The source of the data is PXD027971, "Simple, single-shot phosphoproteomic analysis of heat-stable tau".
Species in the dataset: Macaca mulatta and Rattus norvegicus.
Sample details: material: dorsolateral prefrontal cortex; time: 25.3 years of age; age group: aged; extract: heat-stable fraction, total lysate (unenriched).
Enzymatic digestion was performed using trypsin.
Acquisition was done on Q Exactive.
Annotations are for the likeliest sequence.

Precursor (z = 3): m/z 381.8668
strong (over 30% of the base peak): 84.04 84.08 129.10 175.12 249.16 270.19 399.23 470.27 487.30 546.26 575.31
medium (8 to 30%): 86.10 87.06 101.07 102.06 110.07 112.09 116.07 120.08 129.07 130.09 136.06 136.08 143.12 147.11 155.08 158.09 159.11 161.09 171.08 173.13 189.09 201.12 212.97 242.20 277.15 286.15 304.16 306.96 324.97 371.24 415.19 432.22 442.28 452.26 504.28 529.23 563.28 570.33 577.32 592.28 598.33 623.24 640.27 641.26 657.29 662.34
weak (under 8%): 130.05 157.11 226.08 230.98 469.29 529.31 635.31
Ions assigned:
y1 +R 175.12
y2 +E 304.16
y3 +Q 432.22
y4 +N 546.26
b2 +RL 270.19
b3 +E 399.23
b4 +A 470.27
b5 +Q 598.33
y1-H2O 157.11
y1-NH3 158.09
y2-H2O 286.15
y4-NH3 529.23
y5-NH3 657.29
b4-H2O 452.26
a2 242.20
a3 371.24
a4 442.28
a5 570.33
imm E-H2O 84.04
imm L/I 86.10
imm N 87.06
imm Q 101.07
imm E 102.06
imm R-NH3 112.09
Candidates, best first:
1. RLEAQNQER (99%)
Modified residues: none; Molecular formula: C45H78N18O17; Theoretical neutral mass: 1142.5792 Da; Share of listed intensity explained: 53%; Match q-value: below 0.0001; Precursor neutral mass: 1142.579 Da